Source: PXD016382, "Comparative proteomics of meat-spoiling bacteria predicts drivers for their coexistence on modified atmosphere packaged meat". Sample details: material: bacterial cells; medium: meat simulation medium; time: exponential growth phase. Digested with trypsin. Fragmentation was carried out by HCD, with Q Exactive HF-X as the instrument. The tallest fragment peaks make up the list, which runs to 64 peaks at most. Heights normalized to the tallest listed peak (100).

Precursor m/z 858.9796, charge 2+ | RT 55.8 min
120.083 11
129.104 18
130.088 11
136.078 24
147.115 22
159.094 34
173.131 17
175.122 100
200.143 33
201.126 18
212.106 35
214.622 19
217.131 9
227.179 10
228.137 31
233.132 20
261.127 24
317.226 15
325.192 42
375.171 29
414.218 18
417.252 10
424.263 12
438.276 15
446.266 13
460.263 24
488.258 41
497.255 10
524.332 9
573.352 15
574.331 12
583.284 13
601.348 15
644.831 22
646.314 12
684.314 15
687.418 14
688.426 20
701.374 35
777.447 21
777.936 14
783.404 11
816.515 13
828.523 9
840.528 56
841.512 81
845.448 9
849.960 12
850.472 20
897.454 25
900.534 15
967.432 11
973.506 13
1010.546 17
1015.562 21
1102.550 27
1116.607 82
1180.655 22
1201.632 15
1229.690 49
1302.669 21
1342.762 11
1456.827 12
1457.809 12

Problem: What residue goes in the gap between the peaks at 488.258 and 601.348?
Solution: With a residue mass of 113.084, leucine or isoleucine (L/I) matches the gap of 113.090.

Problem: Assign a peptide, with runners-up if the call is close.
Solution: YPNLITDNVLQEGIK (90%)

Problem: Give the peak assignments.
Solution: 147.115 y1; 317.226 y3; 446.266 y4; 574.331 y5; 687.418 y6; 900.534 y8; 1015.562 y9; 1116.607 y10; 1229.690 y11; 1342.762 y12; 1456.827 y13; 777.447 y14 2+; 261.127 b2; 375.171 b3; 488.258 b4; 601.348 b5; 129.104 y1-H2O; 130.088 y1-NH3; 233.132 a2; 460.263 a4; 573.352 a5; 849.960 precursor-H2O 2+; 325.192 int. PNL; 438.276 int. PNLI; 136.078 immonium Y

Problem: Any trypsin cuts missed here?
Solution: No, none.

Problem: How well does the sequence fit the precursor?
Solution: Referenced to the computed m/z of 858.9620, the error is +20.5 ppm.